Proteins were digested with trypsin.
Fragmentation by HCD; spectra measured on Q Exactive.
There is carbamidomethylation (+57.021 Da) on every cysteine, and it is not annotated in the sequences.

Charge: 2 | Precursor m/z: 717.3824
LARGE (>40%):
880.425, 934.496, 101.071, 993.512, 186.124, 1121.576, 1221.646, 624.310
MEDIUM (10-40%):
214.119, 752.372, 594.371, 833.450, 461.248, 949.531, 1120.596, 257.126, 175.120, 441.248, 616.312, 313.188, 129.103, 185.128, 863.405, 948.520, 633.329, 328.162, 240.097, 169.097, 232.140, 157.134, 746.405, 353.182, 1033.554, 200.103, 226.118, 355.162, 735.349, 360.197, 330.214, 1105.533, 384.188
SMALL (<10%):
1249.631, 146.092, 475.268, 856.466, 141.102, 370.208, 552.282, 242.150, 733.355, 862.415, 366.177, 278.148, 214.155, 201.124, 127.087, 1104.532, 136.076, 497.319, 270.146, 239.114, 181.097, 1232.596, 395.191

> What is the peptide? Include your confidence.
IAQQIQQYTQGR [fairly high, 90%]

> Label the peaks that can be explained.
{"175.120": "y1", "232.140": "y2", "360.197": "y3", "461.248": "y4", "624.310": "y5", "752.372": "y6", "880.425": "y7", "993.512": "y8", "1121.576": "y9", "1249.631": "y10", "185.128": "b2", "313.188": "b3", "441.248": "b4", "735.349": "y6-NH3", "862.415": "y7-H2O", "863.405": "y7-NH3", "1104.532": "y9-NH3", "552.282": "y9-H2O++", "1232.596": "y10-NH3", "616.312": "y10-H2O++", "157.134": "a2", "200.103": "internal-AQ", "214.155": "internal-QI-CO", "242.150": "internal-QI", "257.126": "internal-QQ", "328.162": "internal-AQQ", "370.208": "internal-QQI", "101.071": "imm. Q", "136.076": "imm. Y"}